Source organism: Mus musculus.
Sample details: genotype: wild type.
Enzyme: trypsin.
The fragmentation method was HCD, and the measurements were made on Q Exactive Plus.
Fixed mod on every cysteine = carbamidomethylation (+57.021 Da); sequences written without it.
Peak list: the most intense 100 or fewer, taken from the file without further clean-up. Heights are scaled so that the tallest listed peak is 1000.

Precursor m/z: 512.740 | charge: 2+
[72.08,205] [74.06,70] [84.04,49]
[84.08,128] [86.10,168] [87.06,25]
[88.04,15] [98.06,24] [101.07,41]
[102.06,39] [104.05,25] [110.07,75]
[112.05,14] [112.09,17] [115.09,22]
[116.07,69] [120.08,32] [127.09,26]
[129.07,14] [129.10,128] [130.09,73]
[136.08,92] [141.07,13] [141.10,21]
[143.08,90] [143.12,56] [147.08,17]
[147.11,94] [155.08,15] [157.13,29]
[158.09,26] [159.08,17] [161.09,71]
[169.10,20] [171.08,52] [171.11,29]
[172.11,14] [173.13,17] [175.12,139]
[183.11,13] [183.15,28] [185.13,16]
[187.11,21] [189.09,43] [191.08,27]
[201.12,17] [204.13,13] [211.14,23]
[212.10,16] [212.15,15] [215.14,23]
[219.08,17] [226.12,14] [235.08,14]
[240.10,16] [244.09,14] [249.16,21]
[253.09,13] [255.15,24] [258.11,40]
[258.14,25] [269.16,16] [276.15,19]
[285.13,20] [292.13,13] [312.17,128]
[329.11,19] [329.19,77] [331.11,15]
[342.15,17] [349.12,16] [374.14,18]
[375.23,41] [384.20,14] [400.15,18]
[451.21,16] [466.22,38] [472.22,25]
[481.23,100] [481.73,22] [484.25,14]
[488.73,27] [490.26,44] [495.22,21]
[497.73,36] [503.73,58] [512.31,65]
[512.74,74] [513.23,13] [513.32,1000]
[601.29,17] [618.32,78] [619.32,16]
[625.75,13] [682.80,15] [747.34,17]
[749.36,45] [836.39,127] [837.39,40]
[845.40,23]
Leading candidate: STSMQDTVR
Confidence: almost certain, 99%
Competing matches: nothing close
Theoretical neutral mass: 1023.4655 Da
Bonds covered: 6 of 8
From protein: SH3 and multiple ankyrin repeat domains protein 3 (Shank3, Q4ACU6)
Residues: 799-807
Precursor neutral mass: 1023.465 Da
Peak assignments: Imm-V (72.08) | Imm-T (74.06) | Imm-Q-NH3 (84.04) | Imm-D (88.04) | Imm-Q (101.07) | Imm-M (104.05) | Imm-R-NH3 (112.09) | y1-NH3 (158.09) | a2 (161.09) | b2-H2O (171.08) | y1 (175.12) | b2 (189.09) | b3-H2O (258.11) | y3 (375.23) | y4 (490.26) | precursor-H2O^2 (503.73) | precursor^2 (512.74) | y5-NH3 (601.29) | y5 (618.32) | y6 (749.36) | y7 (836.39) | y7 isotope (837.39)